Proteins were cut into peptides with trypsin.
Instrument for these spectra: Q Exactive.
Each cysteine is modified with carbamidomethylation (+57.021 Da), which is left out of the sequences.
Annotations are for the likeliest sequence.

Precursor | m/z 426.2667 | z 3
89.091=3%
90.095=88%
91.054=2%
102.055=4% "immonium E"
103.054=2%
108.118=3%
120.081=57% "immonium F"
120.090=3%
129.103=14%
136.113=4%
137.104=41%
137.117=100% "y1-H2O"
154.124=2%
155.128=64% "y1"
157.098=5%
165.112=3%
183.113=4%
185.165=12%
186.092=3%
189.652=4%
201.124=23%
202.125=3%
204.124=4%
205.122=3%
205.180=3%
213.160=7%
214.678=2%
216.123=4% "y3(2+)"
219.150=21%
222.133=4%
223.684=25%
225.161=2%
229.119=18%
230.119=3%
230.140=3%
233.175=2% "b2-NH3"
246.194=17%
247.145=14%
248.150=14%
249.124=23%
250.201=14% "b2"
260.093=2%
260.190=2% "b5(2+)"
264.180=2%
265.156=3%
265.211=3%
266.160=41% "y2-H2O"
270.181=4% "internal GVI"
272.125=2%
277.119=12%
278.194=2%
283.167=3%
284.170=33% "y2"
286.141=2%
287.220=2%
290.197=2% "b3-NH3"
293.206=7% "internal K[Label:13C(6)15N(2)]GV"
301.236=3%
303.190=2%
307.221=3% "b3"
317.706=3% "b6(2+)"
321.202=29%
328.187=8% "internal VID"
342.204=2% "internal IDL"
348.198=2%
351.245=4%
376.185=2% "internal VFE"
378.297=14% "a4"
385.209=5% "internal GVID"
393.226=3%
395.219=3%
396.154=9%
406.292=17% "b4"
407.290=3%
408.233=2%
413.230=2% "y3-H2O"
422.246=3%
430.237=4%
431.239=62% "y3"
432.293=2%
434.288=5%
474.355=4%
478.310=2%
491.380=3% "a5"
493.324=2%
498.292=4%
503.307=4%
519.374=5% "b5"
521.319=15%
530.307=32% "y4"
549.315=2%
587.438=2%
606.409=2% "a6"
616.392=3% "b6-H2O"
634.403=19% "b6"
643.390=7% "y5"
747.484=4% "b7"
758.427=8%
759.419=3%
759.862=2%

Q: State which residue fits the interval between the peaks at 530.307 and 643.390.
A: Between the peaks lies a gap of 113.083, matching leucine or isoleucine (L/I), for which the residue mass is 113.084.

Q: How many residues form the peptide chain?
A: It has 11 residues.

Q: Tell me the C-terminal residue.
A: It is lysine (K).

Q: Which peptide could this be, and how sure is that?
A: LK[Label:13C(6)15N(2)]GVIDLVFEK[Label:13C(6)15N(2)]
Conf.: 0.99
Runners-up: none found

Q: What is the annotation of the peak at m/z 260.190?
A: The peak at m/z 260.190 is assigned to b5(2+), which represents the first 5 residues (LKGVI), charge 2+.

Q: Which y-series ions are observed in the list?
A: y1, y2, y3, y4 and y5.

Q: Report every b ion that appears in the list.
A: b2, b3, b4, b5, b6 and b7.

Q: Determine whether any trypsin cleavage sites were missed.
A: Missed cleavages: none.